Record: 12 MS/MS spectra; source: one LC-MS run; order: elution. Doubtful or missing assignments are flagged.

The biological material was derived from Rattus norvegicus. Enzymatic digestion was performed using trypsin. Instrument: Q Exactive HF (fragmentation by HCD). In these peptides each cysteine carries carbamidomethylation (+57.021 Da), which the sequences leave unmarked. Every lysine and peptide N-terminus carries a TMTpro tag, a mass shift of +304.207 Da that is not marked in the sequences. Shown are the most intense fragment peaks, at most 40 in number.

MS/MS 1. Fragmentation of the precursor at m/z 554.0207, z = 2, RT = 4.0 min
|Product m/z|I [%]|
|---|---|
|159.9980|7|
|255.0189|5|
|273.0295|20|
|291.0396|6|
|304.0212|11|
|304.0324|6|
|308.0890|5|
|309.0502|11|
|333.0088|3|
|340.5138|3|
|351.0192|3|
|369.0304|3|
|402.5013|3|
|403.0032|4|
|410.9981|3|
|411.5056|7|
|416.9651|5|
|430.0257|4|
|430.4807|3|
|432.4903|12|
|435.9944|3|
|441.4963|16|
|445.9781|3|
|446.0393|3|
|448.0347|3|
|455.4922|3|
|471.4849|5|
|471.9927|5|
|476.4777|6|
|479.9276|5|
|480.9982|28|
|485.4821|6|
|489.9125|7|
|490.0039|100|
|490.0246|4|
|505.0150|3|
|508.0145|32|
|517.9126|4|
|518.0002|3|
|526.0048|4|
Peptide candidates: unidentified

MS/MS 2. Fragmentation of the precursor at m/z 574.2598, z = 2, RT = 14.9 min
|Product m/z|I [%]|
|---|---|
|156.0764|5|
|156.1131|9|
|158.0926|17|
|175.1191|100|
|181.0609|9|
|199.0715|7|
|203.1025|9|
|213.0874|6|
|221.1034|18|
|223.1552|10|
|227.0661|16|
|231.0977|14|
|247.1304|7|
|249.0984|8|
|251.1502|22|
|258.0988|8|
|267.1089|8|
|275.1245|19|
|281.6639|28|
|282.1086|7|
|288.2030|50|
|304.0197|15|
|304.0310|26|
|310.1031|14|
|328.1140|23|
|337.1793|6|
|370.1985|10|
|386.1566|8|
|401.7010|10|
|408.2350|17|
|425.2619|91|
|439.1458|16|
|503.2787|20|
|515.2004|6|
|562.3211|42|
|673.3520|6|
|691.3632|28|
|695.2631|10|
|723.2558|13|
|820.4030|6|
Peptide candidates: no confident match

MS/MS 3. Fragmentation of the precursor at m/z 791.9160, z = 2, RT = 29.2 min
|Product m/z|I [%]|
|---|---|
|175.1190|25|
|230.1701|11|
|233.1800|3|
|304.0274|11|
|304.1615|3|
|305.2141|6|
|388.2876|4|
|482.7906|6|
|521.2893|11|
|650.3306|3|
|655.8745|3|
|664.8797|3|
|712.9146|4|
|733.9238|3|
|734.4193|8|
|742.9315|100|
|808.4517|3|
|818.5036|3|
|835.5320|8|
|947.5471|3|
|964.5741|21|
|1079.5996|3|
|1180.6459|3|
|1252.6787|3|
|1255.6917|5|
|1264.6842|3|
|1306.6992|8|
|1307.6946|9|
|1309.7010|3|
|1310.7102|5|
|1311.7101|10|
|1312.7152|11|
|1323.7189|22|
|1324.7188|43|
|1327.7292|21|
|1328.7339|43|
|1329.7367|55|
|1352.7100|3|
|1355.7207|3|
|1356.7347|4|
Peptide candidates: no reliable match

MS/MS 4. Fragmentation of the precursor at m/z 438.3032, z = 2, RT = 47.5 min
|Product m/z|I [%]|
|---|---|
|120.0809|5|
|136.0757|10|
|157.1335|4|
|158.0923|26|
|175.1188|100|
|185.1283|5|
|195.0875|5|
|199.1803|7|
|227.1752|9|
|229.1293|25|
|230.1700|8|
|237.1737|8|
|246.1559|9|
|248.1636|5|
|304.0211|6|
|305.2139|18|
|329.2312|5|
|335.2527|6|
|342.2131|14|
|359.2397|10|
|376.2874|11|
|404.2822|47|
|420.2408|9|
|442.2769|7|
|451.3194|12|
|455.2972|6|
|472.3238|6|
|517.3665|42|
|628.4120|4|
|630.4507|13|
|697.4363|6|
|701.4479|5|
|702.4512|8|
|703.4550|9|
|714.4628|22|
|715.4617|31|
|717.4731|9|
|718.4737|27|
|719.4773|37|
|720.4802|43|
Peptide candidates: no confident match

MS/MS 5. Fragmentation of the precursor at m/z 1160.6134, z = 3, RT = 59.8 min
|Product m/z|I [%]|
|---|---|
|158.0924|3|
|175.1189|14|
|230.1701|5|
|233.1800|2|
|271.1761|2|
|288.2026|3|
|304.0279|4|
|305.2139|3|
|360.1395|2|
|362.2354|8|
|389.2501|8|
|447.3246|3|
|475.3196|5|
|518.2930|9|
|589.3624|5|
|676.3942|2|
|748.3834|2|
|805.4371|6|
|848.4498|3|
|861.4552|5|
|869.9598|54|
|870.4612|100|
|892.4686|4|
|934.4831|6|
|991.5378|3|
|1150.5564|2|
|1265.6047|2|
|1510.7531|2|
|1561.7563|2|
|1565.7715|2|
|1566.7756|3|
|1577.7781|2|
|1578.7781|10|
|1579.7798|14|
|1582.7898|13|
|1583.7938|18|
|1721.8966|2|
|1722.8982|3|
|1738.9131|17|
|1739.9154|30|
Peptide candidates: no reliable match

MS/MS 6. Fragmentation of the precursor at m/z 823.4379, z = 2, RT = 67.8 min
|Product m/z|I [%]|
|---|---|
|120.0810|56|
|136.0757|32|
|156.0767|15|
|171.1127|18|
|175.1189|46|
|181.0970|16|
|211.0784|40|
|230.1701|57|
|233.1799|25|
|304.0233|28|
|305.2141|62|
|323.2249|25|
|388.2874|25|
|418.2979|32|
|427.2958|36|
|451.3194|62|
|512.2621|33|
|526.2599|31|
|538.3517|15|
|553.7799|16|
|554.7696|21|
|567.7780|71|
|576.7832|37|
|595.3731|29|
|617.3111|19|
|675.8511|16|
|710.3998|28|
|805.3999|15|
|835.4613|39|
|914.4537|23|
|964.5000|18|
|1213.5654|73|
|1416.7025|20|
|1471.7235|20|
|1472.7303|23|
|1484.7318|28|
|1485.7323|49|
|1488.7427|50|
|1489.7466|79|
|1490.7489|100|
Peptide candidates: no peptide assigned

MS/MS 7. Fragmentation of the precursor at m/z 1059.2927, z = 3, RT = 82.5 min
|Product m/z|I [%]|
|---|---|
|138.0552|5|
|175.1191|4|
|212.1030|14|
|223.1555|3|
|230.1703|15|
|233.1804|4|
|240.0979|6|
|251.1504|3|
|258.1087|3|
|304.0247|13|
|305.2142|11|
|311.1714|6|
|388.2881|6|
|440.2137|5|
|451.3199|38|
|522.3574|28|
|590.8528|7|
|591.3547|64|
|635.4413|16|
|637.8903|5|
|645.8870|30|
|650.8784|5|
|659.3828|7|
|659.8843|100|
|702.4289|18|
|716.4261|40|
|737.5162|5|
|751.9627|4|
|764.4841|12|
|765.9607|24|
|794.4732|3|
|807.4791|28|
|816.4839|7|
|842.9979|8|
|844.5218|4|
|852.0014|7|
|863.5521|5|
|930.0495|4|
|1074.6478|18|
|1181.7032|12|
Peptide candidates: unassigned

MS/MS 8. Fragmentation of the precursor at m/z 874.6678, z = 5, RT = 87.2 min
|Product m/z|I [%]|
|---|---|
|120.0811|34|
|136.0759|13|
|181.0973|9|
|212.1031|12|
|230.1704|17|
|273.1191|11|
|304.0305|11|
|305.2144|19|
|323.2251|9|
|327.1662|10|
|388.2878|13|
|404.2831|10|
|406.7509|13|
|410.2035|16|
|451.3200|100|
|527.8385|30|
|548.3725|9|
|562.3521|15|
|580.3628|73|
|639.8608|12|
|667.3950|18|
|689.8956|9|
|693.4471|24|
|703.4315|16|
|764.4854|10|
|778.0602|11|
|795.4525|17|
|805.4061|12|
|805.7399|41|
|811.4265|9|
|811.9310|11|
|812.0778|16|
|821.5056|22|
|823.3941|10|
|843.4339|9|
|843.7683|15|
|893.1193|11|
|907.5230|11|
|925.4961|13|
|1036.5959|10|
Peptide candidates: no peptide assigned

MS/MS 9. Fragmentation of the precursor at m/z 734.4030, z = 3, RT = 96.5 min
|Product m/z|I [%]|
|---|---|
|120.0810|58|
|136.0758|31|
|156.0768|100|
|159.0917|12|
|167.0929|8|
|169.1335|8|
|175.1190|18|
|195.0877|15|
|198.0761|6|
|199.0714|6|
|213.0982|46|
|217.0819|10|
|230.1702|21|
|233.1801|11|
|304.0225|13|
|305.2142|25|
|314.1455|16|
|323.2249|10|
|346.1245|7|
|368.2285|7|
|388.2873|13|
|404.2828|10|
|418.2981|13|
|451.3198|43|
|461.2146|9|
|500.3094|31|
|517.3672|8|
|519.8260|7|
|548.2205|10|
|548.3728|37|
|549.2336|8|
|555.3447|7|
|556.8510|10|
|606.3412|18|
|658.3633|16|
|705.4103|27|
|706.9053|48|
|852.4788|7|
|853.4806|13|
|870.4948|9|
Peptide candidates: unassigned

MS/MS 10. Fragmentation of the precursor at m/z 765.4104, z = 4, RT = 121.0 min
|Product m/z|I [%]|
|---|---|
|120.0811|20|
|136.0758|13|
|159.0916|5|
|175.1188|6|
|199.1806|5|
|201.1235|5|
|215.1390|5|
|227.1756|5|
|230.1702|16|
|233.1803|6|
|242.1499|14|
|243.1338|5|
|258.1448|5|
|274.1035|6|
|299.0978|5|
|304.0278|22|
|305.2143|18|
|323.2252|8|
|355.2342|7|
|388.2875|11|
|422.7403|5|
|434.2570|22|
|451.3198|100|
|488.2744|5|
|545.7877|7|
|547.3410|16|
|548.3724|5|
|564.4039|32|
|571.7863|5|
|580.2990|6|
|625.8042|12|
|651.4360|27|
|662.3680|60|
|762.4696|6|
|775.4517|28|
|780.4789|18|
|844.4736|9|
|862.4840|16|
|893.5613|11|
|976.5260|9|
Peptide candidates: unassigned

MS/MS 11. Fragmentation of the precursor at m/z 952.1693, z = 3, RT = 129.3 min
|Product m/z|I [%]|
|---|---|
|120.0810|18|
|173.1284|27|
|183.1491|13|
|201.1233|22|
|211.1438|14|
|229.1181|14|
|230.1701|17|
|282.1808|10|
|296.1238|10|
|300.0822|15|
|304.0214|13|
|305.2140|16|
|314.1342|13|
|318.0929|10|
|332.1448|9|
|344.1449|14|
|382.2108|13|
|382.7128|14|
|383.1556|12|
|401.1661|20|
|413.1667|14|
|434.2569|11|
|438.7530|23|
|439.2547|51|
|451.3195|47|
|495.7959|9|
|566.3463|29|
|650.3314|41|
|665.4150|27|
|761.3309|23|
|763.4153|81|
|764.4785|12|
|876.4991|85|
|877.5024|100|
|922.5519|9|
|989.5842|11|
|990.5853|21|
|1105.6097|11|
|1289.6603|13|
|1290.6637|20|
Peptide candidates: no confident match

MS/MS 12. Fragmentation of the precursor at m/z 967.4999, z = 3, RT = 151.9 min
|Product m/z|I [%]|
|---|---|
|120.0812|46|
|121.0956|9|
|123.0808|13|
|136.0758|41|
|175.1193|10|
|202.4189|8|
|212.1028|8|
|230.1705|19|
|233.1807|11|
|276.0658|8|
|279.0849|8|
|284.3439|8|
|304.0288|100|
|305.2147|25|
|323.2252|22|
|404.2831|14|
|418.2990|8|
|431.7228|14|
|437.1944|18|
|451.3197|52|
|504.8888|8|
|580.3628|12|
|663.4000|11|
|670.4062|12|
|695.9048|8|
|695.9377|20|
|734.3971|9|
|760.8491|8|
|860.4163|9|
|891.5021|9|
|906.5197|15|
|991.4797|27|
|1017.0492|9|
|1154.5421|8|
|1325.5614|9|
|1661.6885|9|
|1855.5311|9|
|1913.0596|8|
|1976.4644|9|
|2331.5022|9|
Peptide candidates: none found